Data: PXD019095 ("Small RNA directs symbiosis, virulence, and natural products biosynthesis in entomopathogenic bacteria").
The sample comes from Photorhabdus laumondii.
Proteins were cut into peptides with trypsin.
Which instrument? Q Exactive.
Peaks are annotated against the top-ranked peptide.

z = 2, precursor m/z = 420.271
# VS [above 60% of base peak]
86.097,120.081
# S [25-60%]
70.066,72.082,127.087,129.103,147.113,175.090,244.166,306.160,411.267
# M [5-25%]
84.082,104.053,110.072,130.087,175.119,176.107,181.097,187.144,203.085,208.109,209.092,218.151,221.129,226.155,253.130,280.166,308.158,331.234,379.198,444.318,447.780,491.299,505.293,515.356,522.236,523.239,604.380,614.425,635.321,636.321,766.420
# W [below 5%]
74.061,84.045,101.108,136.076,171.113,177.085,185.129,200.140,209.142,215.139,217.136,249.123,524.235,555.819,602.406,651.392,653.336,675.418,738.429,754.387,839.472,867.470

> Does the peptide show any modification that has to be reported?
No.

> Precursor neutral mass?
The value is 838.527 Da, the product of (m/z − 1.00728) and 2.

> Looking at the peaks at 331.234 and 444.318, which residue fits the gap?
The separation is 113.084, consistent with leucine or isoleucine (L/I) at residue mass 113.084.

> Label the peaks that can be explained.
147.113 is y1, 218.151 is y2, 331.234 is y3, 444.318 is y4, 515.356 is y5, 614.425 is y6, 129.103 is y1-H2O, 130.087 is y1-NH3, 200.140 is y2-H2O, 208.109 is b2-H2O, 209.092 is b2-NH3, 308.158 is b3-NH3, 379.198 is b4-NH3, 491.299 is b5-H2O, 604.380 is b6-H2O, 675.418 is b7-H2O, 411.267 is prec-H2O(2+), 70.066 is P immonium, 72.082 is V immonium, 84.045 is Q-NH3 immonium, 84.082 is K-NH3 immonium, 86.097 is L/I immonium, 101.108 is K immonium

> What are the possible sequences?
QPVAIIAK (confidence 99%)